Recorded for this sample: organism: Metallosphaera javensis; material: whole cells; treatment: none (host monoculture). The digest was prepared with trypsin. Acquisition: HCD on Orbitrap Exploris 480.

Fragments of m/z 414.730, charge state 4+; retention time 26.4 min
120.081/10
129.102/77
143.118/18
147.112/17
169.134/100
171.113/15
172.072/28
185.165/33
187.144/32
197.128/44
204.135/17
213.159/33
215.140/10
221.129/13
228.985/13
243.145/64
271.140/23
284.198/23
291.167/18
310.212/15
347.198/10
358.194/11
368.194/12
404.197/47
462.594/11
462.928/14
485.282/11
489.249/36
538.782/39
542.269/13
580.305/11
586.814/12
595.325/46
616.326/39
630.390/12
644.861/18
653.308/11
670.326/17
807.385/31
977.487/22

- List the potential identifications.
  GGGVPVLVAVHQNHSGK
Est. probability: 0.99

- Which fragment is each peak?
  m/z 129.102: y1-H2O
m/z 143.118: internal-VA-CO
m/z 147.112: y1
m/z 169.134: internal-VP-CO
m/z 171.113: internal-VA
m/z 172.072: b3
m/z 185.165: internal-VL-CO
m/z 197.128: internal-VP
m/z 204.135: y2
m/z 213.159: internal-VL
m/z 243.145: a4
m/z 271.140: b4
m/z 284.198: internal-LVA
m/z 291.167: y3
m/z 310.212: internal-PVL
m/z 368.194: b5
m/z 404.197: y7++
m/z 462.594: y13+++
m/z 462.928: y13+++ iso1
m/z 489.249: y9++
m/z 538.782: y10++
m/z 542.269: y5
m/z 586.814: y11-NH3++
m/z 595.325: y11++
m/z 644.861: y12++
m/z 653.308: y6-NH3
m/z 670.326: y6
m/z 807.385: y7
m/z 977.487: y9

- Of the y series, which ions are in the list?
  y1, y2, y3, y5, y6, y7, y9, y10, y11, y12 and y13.